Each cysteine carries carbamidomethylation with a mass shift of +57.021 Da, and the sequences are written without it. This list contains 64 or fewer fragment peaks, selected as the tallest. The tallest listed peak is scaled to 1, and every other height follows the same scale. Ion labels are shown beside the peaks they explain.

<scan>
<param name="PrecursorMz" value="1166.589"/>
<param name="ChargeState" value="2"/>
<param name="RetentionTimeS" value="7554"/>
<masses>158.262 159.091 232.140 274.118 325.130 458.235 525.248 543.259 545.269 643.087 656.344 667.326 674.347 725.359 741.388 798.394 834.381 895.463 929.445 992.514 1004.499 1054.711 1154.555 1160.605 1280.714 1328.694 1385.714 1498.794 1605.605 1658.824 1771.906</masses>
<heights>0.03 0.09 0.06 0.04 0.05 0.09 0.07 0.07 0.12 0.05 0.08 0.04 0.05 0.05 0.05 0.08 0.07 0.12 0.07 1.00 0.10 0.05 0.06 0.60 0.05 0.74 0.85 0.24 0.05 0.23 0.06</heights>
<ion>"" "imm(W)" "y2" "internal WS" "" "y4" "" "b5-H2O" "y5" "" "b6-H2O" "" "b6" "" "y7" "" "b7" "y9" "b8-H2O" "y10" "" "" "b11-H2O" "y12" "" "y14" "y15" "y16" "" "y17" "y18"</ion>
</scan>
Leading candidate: SLWSSLCLGPAPAPPGPVSPEGR
Estimated probability: 0.99
Mods: only the fixed ones; Calculated mass: 2331.1682 Da; Matched intensity: 88%; Backbone bonds with an ion: 12 of 22; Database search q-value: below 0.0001; From protein: ADP-dependent glucokinase (ADPGK, Q9BRR6); Order not fixed by the main ion series: S1-S5, P10-A11, P12-A13, P15-G16, P17-V18, P20-E21, G22-R23

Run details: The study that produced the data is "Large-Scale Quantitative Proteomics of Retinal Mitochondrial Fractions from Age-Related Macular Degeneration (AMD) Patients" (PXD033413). The sample was taken from Homo sapiens. The sample: material: retinal pigment epithelium, organelle-enriched fraction; clinical group: no AMD (Minnesota Grading System stage 1). The digestion used trypsin. Instrument: Orbitrap Fusion Lumos.